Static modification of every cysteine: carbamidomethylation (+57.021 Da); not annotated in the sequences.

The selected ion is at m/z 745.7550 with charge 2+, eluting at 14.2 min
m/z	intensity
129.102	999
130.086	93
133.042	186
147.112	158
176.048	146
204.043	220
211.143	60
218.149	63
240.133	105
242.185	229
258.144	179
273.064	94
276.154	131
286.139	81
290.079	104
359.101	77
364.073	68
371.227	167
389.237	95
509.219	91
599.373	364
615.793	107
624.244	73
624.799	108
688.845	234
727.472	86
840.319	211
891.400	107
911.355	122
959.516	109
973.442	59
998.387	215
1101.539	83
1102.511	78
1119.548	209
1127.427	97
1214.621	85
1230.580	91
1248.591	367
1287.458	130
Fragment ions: y1 = 147.112, y2 = 218.149, y4 = 509.219, y5 = 624.244, y7 = 840.319, y8 = 911.355, y9 = 998.387, y10 = 1127.427, y11 = 1287.458, b1 = 204.043, b2 = 364.073, y1-H2O = 129.102, y1-NH3 = 130.086, a1 = 176.048, imm. C(cam) = 133.042
Assignment: (carb)-CCESASEDCMAK
Confidence: 90%
Also possible: none in contention
Monoisotopic mass: 1489.4942 Da | Mass error: +0.8 ppm | Backbone bonds with an ion: 9 of 11 | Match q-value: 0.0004 | Source protein: Vitamin D-binding protein (GC, P02774) | Residues the ladder does not order: S6-E7, C9-M10

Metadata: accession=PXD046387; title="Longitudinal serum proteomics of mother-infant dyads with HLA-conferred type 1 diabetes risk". Species sampled: Homo sapiens. Digestion enzyme: trypsin. Note that the data were acquired on Q Exactive HF with HCD fragmentation.